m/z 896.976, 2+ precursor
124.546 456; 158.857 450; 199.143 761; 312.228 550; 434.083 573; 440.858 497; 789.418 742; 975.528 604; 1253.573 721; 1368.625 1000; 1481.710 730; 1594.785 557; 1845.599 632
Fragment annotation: {"y7": 789.418, "y9": 975.528, "y12": 1368.625, "y13": 1481.710, "y14": 1594.785, "b2": 199.143, "b3": 312.228}
Top candidate: VVLLDYDSVQNTAVTR [fairly confident, 90%]
Elemental formula: C78H129N21O27; Cleavages seen: 5 of 15; Protein match: Cytidyltransferase-like domain-containing protein (ASPBRDRAFT_127218, A0A1L9UHP8); Taxon: Aspergillus brasiliensis; Observed mass: 1791.937 Da

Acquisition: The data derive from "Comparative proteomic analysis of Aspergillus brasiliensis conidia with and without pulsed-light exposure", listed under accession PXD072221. Origin (species): Aspergillus brasiliensis CBS 101740. Experimental condition: strain: CBS 101740; material: conidia; treatment: untreated control; dose: 0 J/cm2. The peptides come from proteins digested with trypsin. Acquisition instrument: Q Exactive HF.